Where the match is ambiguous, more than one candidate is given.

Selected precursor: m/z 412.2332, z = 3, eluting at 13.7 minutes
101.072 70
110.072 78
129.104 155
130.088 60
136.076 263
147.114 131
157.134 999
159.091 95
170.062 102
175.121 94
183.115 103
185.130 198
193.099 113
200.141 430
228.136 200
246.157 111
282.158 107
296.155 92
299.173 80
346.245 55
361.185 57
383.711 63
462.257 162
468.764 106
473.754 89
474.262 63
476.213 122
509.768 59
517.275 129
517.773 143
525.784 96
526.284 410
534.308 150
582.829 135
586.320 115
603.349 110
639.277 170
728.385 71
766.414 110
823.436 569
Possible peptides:
1. ALNLGYQEAKK (99%)
Modified residues: none
Monoisotopic mass: 1233.6717 Da
Precursor error: +4.9 ppm
Intensity explained: 63%
Backbone bonds with an ion: 7 of 10
Protein match: Pyruvate ferredoxin oxidoreductase (C3Y92_08665, A0A4P6HVD0)
Order not shown by the fragments: A1-L2, Q7-E8, A9-K10
Fragment matches: 147.11 (y1 +K), 346.25 (y3 +AK), 603.35 (y5 +QE), 766.41 (y6 +Y), 383.71 (y6(2+)), 823.44 (y7 +G), 468.76 (y8(2+) +L), 525.78 (y9(2+) +N), 185.13 (b2 +AL), 299.17 (b3 +N), 129.10 (y1-18), 130.09 (y1-17), 586.32 (y5-17), 517.28 (y9-17(2+)), 157.13 (a2), 200.14 (int(AK)), 228.14 (int(LN)), 101.07 (Imm-Q), 136.08 (Imm-Y), 517.77 (y9-17(2+)+i)

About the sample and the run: Sample conditions: material: cells; genotype: wild type; treatment: electron donor: ethanol; dose: 20 mM; medium: sulfate basal medium with cobalt and vitamin B12; time: mid-exponential phase. Proteins were digested with trypsin. The fragmentation method was HCD, and the measurements were made on Orbitrap Exploris 480.